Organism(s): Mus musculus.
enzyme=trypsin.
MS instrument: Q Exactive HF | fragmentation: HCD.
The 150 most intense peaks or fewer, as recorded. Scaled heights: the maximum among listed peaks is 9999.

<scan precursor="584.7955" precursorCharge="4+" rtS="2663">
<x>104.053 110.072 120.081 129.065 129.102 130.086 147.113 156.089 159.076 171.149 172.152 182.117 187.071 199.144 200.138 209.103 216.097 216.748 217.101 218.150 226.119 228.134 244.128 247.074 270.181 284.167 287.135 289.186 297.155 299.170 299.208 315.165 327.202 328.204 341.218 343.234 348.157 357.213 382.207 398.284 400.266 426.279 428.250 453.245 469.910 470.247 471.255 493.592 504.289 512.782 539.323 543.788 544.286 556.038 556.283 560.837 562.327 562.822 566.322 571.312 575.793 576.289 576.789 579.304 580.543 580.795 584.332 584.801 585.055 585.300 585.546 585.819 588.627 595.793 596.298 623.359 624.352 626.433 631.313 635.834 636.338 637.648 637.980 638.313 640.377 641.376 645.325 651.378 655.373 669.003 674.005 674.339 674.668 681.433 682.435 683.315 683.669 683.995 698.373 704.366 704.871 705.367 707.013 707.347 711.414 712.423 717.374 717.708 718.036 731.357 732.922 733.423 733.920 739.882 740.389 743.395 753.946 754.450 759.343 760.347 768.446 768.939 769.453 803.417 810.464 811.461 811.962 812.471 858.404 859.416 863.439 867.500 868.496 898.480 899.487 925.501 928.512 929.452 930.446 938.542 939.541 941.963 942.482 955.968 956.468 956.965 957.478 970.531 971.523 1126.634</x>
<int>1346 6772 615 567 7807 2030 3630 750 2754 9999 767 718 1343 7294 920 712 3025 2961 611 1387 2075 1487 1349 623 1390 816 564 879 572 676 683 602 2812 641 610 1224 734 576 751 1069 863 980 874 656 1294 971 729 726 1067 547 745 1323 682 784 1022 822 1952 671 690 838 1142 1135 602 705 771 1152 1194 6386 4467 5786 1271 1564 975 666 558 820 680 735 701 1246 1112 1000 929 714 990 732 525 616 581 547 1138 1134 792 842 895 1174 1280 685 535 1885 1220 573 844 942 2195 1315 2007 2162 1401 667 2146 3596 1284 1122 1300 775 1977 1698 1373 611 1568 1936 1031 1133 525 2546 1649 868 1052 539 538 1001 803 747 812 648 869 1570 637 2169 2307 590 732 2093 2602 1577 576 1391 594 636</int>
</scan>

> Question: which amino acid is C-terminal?
K (lysine).

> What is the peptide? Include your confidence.
DACLREAVAHENNRALFHAAK
Estimated probability: 99%

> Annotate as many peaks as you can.
147.113: y1+
218.150: y2+
289.186: y3+
571.312: y10++
635.834: y11++
704.366: y12++
469.910: y12+++
739.882: y13++
493.592: y13+++
717.374: y19+++
556.038: y20++++
187.071: b2+
759.343: b7+
858.404: b8+
929.452: b9+
588.627: b16+++
955.968: b17++
637.648: b17+++
707.013: b19+++
129.102: y1-H2O+
130.086: y1-NH3+
200.138: y2-H2O+
556.283: y5-NH3+
159.076: a2+
580.543: prec-NH3++++
584.801: prec++++
110.072: immonium H
120.081: immonium F
470.247: y12+++ isotope
580.795: prec-NH3++++ isotope
585.055: prec++++ isotope
636.338: y11++ isotope
637.980: b17+++ isotope
638.313: b17+++ 2nd isotope
704.871: y12++ isotope
705.367: y12++ 2nd isotope
707.347: b19+++ isotope
717.708: y19+++ isotope
740.389: y13++ isotope
760.347: b7+ isotope
956.468: b17++ isotope
956.965: b17++ 2nd isotope